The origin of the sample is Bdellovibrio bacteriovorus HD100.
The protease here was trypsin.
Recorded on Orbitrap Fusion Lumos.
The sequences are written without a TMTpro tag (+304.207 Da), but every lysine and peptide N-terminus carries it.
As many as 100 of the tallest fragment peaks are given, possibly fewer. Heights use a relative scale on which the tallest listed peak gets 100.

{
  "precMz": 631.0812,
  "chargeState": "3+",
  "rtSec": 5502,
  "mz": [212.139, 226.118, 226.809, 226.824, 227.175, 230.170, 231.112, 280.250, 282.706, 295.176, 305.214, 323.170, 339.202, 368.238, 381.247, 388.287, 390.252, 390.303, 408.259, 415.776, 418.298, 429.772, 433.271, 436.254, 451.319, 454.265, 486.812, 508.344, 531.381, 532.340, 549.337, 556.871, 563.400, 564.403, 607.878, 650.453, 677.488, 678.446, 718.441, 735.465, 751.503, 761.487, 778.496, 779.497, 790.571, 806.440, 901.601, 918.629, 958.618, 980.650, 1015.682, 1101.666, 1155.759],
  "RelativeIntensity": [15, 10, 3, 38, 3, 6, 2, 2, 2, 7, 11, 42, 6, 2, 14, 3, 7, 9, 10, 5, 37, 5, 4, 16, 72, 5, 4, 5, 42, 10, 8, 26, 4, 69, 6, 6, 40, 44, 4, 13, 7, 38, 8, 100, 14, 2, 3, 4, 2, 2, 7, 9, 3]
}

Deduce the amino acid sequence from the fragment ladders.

The precursor's neutral mass is 1890.222 Da, given m/z 631.0812 and charge 3+.

y series (read from the C-terminus; start 19.018, water plus a proton):
y1 451.319: +432.301 = K(+304.21)
y2 564.403: +113.084 = L/I
y3 677.488: +113.085 = L/I
y4 790.571: +113.083 = L/I
y5 918.629: +128.058 = Q
y6 1015.682: +97.053 = P
Last y ion to MH+: 875.55 = a gap of unknown composition

Stepping through the b ions from the N-terminus, beginning from a proton (1.007):
b1 418.298: +417.291 = L/I with the terminal +304.21
b2 531.381: +113.083 = L/I
b3 678.446: +147.065 = F
b4 779.497: +101.051 = T
b 1101.666: +322.169 = a gap of unknown composition

From b 779.497, y 1015.682 and the neutral mass: 97.06 = P

The matched peptide is IIFTPPQILLK, calculated mass 1890.220 Da. The masses do not tell L from I, so that choice is not read from the ladders.

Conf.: 99%
Assignments: 779.497 b4, 451.319 y1, 564.403 y2, 678.446 b3, 531.381 b2, 323.170 int. PPQ, 677.488 y3, 761.487 b4-H2O, 418.298 b1, 556.871 y7²⁺, 436.254 int. PPQI, 790.571 y4, 305.214 tag ion, 226.118 int. PQ, 390.303 a1, 1101.666 b7, 549.337 int. PPQIL, 1015.682 y6, 751.503 a4, 650.453 a3, 339.202 int. PQI, 508.344 y6²⁺, 918.629 y5, 901.601 y5-NH3, 227.175 int. IL, 282.706 y2²⁺